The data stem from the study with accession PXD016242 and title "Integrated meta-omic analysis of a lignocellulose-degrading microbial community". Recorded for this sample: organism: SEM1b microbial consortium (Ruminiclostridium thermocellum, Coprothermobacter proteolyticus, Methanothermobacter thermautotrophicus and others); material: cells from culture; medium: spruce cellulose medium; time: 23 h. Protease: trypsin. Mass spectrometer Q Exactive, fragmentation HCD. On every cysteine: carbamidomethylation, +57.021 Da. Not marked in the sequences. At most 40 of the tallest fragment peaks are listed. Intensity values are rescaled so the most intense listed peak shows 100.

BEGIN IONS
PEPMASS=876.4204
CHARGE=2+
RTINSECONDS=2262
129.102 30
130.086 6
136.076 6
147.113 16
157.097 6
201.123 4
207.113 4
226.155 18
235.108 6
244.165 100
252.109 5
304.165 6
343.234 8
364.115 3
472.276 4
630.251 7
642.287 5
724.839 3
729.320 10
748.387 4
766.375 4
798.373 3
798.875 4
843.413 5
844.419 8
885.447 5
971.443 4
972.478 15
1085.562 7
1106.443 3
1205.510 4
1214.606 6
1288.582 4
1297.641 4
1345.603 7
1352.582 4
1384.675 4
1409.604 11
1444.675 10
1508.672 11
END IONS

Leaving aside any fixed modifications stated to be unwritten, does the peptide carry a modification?
Yes, the following: oxidation on M5.

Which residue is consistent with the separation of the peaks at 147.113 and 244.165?
It works out to 97.052, which fits proline (P) (residue mass 97.053).

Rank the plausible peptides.
GVFSM(ox)EISHFEEVPK
Estimated confidence: near certain, 99%

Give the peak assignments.
ion	m/z
a2	129.102
y1-NH3	130.086
y1	147.113
b2	157.097
int. IS	201.123
int. FS-CO	207.113
y2-H2O	226.155
int. FS	235.108
y2	244.165
b3	304.165
y3	343.234
int. SM(ox)E	364.115
y4	472.276
y12++	724.839
y6	748.387
y13-CH4SO++	766.375
y13++	798.373
y13++ 13C	798.875
parent-CH4SO++	844.419
y7	885.447
y8	972.478
y9	1085.562
y10	1214.606
y11-CH4SO	1297.641
b12-CH4SO	1345.603
y12-CH4SO	1384.675
b12	1409.604
b13-CH4SO	1444.675
b13	1508.672

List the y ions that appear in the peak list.
y1, y2, y3, y4, y6, y7, y8, y9, y10, y12 and y13.

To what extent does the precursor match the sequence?
Expected m/z 876.4191; deviation +1.5 ppm.